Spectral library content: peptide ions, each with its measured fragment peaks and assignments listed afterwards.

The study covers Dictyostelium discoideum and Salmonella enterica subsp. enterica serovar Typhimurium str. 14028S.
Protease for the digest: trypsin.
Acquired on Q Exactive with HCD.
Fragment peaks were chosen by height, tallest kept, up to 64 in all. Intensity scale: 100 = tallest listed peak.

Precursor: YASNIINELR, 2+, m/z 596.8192
102.055 7 imm E
115.086 10
119.049 4
120.081 19
129.102 11
130.086 8
136.075 100 imm Y
141.101 4
143.081 11
147.112 19
157.133 7
173.092 9
175.118 16 y_1
178.053 14
185.128 6
185.164 9
187.107 11
199.179 8
200.138 8 int(NI-CO)
201.086 15
201.123 6
202.081 18 int(SN)
207.112 64 a_2
210.024 7
215.102 6
215.139 6 int(EL-CO)
228.133 12 int(NI)
234.145 5
235.106 37 b_2
243.133 3 int(EL)
256.164 6
260.196 7
272.123 7
288.202 19 y_2
305.181 3
315.165 9 int(SNI)
322.139 5 b_3
343.158 4
356.068 3
357.064 3
358.067 8
391.158 7
399.184 7
416.211 7
418.168 6 b_4-H2O
427.180 8
504.247 11
531.286 32 y_4
547.301 7
548.306 7
574.349 8
644.371 73 y_5
675.401 15
676.337 10
677.352 10
747.378 11
748.383 14
757.454 27 y_6
822.463 13
871.496 16 y_7
919.491 5
936.511 14
958.526 68 y_8
1029.559 18 y_9
Reliability: 99%

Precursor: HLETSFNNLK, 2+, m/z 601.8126
101.071 4
110.071 100 imm H
119.049 6
120.081 14 imm F
129.102 20 y_1-H2O
130.086 14 y_1-NH3
133.061 12
136.075 9
138.066 7
147.112 24 y_1
157.133 4
159.112 5
175.119 6
178.134 6
185.164 18
201.123 4
206.128 3
213.159 5
215.113 4
223.155 74 a_2
229.093 4 int(NN)
251.149 77 b_2
260.196 9 y_2
262.118 4 int(FN)
270.144 10
307.143 3
314.181 4
315.185 5
342.205 4
357.213 5 y_3-NH3
362.181 17 b_3-H2O
364.671 4
374.239 7 y_3
380.191 6 b_3
457.721 5
463.701 5 b_8-NH3++
471.253 4 y_4-NH3
472.214 3 b_8++
488.280 9 y_4
519.764 9
550.260 8 b_5-H2O
551.190 4
568.269 7 b_5
583.335 4
592.808 8 precursor-H2O++
593.302 10 precursor-NH3++
635.349 6 y_5
644.294 8
670.409 5
697.328 5 b_6-H2O
715.344 6 b_6
722.382 9 y_6
806.377 4
823.426 15 y_7
829.381 13 b_7
919.442 3
926.399 4 b_8-NH3
934.456 9 y_8-H2O
935.445 8 y_8-NH3
941.466 5
943.422 18 b_8
952.470 48 y_8
1056.492 5
1065.554 25 y_9
Reliability: 99%

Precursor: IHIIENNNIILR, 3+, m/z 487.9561
101.071 13
102.055 21 imm E
110.071 5 imm H
116.070 12
120.080 23
129.065 25
129.102 10
136.075 12
143.117 5
147.112 10
158.092 5 y_1-NH3
159.076 5
159.091 8
166.061 6
169.133 64
175.118 67 y_1
187.071 10
187.143 58
197.128 23
199.180 8
201.122 4
215.138 12
230.113 5
231.112 23
251.149 19 b_2
258.107 16
259.107 5
271.175 5 y_2-NH3
273.107 4
274.186 21
278.665 4
288.202 26 y_2
290.144 7
298.175 6
330.126 6
335.190 7
349.183 17
349.696 4
356.160 12
358.189 54
364.232 20 b_3
387.270 33
401.170 4
401.285 37 y_3
418.201 15
441.174 4
477.317 6 b_4
486.337 5
498.338 9
502.223 6
514.368 14 y_4
519.250 100
573.348 50
606.355 4 b_5
615.381 7
618.318 37
628.410 6 y_5
715.370 20
716.403 38
758.402 4
759.407 15
825.511 4
845.448 12
902.470 16
Reliability: 99%